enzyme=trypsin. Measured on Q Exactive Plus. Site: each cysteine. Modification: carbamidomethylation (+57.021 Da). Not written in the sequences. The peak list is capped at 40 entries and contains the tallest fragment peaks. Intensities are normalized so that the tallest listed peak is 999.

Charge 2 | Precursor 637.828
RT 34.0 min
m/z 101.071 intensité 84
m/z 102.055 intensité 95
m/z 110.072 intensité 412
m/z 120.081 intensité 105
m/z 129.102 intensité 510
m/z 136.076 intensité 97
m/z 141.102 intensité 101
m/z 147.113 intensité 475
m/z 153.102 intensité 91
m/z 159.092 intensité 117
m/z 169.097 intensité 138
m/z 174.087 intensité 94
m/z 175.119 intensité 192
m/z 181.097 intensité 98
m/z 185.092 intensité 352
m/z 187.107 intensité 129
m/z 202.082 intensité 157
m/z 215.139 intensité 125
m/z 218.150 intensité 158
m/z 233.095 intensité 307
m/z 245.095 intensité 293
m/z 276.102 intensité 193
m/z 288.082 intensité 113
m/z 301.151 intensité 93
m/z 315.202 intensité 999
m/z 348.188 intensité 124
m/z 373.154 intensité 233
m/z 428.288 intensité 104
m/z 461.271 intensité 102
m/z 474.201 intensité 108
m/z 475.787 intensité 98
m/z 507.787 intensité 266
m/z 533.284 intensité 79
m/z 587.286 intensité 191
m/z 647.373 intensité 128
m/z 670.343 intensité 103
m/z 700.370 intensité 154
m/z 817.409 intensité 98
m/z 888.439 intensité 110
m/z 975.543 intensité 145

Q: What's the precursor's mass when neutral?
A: 1273.641 Da, from (m/z − 1.00728) × 2.

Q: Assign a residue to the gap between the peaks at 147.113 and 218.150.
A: They sit 71.037 apart, and that matches alanine (A) (residue mass 71.037).

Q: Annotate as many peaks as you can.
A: [(147.113, "y1 +K"), (218.150, "y2 +A"), (315.202, "y3 +P"), (428.288, "y4 +I"), (507.787, "y9++"), (129.102, "y1-H2O"), (475.787, "y9-CH4SO++"), (102.055, "a1"), (233.095, "a2"), (373.154, "int(PM(ox)Q)"), (474.201, "int(PM(ox)QT)"), (587.286, "int(PM(ox)QTL)"), (700.370, "int(PM(ox)QTLI)"), (101.071, "imm(Q)")]

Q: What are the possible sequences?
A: EMPM(ox)QTLIPAK - near certain
Probably mixed in: NSVSQISVLSGGK (2+, m/z 638.35): b2 202.082, b3 301.151, y4 348.188, y5 461.271, y7 647.373, y10 975.543